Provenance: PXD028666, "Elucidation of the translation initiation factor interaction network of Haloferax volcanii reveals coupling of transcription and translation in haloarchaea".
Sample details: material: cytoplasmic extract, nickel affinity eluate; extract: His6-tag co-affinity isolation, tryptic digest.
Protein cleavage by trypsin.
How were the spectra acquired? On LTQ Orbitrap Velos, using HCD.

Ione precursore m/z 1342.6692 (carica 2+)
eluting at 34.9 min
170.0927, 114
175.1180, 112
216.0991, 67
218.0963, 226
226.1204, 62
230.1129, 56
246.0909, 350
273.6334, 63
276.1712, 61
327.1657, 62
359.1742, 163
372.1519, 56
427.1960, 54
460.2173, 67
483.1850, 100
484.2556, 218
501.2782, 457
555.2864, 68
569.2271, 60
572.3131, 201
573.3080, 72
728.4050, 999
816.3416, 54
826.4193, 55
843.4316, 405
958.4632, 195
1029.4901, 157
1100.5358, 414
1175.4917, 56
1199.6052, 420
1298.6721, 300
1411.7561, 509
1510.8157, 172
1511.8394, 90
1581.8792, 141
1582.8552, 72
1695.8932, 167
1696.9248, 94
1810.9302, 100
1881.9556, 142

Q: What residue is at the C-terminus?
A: Arginine (R).

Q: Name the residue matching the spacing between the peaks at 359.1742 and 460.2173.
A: The residue matching the gap of 101.0431 is threonine (T), residue mass 101.0477.

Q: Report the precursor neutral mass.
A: Neutral mass = 2 × (m/z − 1.00728) = 2683.324 Da.

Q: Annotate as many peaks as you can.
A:
175.1180	y1
276.1712	y2
501.2782	y4
572.3131	y5
728.4050	y7
843.4316	y8
958.4632	y9
1029.4901	y10
1100.5358	y11
1199.6052	y12
1298.6721	y13
1411.7561	y14
1510.8157	y15
1581.8792	y16
1695.8932	y17
1810.9302	y18
1881.9556	y19
246.0909	b2
359.1742	b3
460.2173	b4
484.2556	y4-17
555.2864	y5-17
826.4193	y8-17
218.0963	a2
216.0991	int SQ
226.1204	int PQ
230.1129	int QT
327.1657	int PQT
372.1519	int ADNA

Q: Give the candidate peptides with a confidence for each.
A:
* NMITGASQADNAVLVVAADDGVAPQTR | 99%

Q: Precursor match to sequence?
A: Error +0.1 ppm vs. calculated m/z 1342.6690.